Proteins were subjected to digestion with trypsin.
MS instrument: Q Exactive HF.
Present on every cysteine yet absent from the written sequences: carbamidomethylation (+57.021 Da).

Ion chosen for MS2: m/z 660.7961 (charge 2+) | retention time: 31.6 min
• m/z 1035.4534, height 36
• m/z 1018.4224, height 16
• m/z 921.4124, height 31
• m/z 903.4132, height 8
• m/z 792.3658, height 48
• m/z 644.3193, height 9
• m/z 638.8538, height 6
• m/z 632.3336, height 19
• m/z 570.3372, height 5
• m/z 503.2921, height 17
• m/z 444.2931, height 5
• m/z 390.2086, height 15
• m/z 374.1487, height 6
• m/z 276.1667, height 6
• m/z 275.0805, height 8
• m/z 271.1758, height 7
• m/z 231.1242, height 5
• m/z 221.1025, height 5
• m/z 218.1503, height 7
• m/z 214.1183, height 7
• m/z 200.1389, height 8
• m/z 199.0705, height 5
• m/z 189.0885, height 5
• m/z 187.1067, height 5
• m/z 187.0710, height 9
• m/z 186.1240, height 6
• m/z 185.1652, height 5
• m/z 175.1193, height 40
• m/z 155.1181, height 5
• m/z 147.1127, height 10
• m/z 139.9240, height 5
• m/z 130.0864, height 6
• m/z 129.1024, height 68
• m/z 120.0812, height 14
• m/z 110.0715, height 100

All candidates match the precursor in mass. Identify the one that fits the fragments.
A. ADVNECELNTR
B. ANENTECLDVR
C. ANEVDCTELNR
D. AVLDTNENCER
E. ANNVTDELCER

Answer: A

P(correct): 0.99
Marked peaks:
- y1, 175.1193
- VN-CO internal, 186.1240
- b2, 187.0710
- VN internal, 214.1183
- y2, 276.1667
- y3, 390.2086
- y4, 503.2921
- y5, 632.3336
- y6, 792.3658
- y7, 921.4124
- y8-NH3, 1018.4224
- y8, 1035.4534